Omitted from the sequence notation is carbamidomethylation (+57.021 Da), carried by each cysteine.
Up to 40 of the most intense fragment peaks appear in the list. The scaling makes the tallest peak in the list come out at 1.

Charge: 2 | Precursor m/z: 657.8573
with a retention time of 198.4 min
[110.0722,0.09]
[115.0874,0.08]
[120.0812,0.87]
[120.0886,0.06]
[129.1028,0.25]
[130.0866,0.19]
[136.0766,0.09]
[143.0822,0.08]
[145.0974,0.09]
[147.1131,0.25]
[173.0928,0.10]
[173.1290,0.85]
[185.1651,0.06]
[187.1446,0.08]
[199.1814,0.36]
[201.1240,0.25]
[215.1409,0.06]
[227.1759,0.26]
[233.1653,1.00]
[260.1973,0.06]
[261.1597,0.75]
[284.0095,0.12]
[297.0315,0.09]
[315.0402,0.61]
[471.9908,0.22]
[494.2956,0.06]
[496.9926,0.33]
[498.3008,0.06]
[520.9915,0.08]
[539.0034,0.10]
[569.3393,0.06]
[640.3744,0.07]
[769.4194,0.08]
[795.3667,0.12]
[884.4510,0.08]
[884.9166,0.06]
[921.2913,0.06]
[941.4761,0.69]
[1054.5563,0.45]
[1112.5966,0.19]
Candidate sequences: {"FLIGDEAATHLK": "99%"}
Modifications: none
Molecular formula: C60H95N15O18
Intensity explained: 63%
From protein: Mannose-6-phosphate isomerase (MPI, P34949)
Organism: Homo sapiens
Stretches of unproven order: F1-L2, T9-H10
Ions assigned:
110.0722	immonium H
115.0874	AA-CO internal
120.0812	immonium F
129.1028	y1-H2O
130.0866	y1-NH3
143.0822	AA internal
145.0974	AT-CO internal
147.1131	y1
173.0928	AT internal
199.1814	LI-CO internal
227.1759	LI internal
233.1653	a2
260.1973	y2
261.1597	b2
498.3008	y4
569.3393	y5
640.3744	y6
769.4194	y7
884.4510	y8
941.4761	y9
1054.5563	y10

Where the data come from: Source organism: Homo sapiens. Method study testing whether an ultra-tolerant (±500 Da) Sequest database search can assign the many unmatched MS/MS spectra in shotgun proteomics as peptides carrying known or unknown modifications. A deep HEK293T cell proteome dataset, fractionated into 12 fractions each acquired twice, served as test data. The sample: strain: HEK293T; material: cells; method: Q Exactive, data-dependent MS/MS. MS2 fragmentation method: HCD.